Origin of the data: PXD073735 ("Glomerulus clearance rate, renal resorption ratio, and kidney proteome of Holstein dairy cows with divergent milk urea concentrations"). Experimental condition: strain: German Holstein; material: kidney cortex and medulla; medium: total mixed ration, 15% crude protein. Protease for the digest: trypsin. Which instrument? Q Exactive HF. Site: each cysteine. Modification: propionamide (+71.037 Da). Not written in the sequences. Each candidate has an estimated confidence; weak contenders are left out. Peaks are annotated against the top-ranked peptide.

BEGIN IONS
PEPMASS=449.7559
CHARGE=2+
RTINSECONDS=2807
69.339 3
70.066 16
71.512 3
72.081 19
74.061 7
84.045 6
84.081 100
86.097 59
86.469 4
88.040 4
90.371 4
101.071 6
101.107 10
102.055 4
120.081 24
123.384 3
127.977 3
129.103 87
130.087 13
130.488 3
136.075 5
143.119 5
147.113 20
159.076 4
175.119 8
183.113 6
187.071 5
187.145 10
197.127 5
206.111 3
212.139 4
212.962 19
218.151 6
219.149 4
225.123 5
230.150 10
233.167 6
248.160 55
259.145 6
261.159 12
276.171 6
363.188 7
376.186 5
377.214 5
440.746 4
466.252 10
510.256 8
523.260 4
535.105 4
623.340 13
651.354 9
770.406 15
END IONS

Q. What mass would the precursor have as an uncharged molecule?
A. Neutral mass: 897.497 Da; formula: (m/z − 1.00728) × 2.

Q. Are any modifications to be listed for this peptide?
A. Nope.

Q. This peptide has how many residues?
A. It has 7 residues.

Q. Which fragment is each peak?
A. 84.081 is immonium K-NH3, 129.103 is y1-H2O, 86.097 is immonium L/I, 248.160 is y2, 120.081 is immonium F, 147.113 is y1, 770.406 is y6, 623.340 is y5, 130.087 is y1-NH3, 101.107 is a1, 230.150 is y2-H2O, 651.354 is b5, 510.256 is y4, 363.188 is y3, 74.061 is immonium T, 276.171 is b2, 259.145 is b2-NH3, 376.186 is int(LFD), 440.746 is p-H2O²⁺, 88.040 is immonium D

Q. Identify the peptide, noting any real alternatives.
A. KFLFDTK (confidence 99%)

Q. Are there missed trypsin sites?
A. Number missed: 1, directly after K1.

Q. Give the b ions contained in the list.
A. b2 and b5.

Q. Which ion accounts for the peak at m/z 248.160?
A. The identity of the m/z 248.160 peak is y2: the last 2 residues (TK), charge 1+.

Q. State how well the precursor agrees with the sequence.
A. Theoretical m/z 449.7553; mass error +1.4 ppm.